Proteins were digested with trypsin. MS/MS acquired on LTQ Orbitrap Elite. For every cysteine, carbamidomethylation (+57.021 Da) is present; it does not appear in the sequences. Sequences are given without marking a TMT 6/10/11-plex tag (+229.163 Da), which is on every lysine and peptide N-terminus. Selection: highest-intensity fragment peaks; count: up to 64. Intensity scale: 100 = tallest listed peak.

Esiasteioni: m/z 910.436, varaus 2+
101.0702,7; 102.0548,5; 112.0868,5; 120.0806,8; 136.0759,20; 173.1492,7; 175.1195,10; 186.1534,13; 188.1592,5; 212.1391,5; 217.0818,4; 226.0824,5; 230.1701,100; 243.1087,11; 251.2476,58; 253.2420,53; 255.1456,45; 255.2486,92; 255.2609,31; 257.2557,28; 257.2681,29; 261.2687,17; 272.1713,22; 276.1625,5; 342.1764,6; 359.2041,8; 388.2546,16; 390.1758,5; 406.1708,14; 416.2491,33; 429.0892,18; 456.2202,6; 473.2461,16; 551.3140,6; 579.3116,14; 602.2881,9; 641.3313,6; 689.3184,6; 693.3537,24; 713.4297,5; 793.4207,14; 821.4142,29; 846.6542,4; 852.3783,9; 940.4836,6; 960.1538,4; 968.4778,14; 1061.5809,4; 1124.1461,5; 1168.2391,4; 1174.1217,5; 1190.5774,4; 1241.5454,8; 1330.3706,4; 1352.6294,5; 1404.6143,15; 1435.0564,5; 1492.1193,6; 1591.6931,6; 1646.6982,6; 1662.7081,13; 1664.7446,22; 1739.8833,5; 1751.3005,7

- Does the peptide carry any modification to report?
  No, none to report.

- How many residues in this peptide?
  The peptide has 12 residues.

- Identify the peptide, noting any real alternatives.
    WYNQFYSENSPR	very strong

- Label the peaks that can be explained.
  101.0702 Q immonium, 102.0548 E immonium, 112.0868 R-17 immonium, 120.0806 F immonium, 136.0759 Y immonium, 175.1195 y1, 230.1701 cleaved tag, 255.1456 y2-17, 272.1713 y2, 342.1764 y3-17, 359.2041 y3, 388.2546 a1, 390.1758 int NQF, 406.1708 int YNQ, 416.2491 b1, 456.2202 y4-17, 473.2461 y4, 551.3140 a2, 579.3116 b2, 602.2881 y5, 689.3184 y6, 693.3537 b3, 793.4207 a4, 821.4142 b4, 852.3783 y7, 940.4836 a5, 968.4778 b5, 1241.5454 y10, 1404.6143 y11

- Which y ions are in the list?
  y1, y2, y3, y4, y5, y6, y7, y10 and y11.